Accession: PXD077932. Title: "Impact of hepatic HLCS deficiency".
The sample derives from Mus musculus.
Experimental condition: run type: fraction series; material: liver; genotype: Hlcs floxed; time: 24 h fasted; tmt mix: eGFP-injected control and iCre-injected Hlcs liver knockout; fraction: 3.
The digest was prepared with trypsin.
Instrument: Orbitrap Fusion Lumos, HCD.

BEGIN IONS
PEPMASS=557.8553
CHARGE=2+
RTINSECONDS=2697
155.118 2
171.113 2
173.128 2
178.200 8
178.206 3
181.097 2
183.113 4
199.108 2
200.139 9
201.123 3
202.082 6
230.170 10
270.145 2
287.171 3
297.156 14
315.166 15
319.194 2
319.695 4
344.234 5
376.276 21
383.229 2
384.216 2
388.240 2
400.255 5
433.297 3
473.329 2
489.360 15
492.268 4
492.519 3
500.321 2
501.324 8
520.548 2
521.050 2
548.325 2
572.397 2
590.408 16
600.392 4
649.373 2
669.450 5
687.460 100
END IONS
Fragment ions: 376.276 = y1 +K(tmt), 489.360 = y2 +I, 590.408 = y3 +T, 687.460 = y4 +P, 344.234 = y4(2+), 201.123 = b2 +IS, 315.166 = b3 +N, 572.397 = y3-H2O, 669.450 = y4-H2O, 183.113 = b2-H2O, 297.156 = b3-H2O, 173.128 = a2, 287.171 = a3, 171.113 = internal-PT-CO, 181.097 = internal-PT-H2O, 199.108 = internal-PT, 202.082 = internal-SN, 230.170 = tag ion
Proposed sequence: ISNIPTIK(tmt)
ID confidence: firm
Monoisotopic mass: 1113.6960 Da
Precursor error: -0.0 ppm
Matched intensity: 75%
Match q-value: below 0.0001
Protein: Glutathione S-transferase A4 (Gsta4, P24472)
Residues the ladder does not order: I1-S2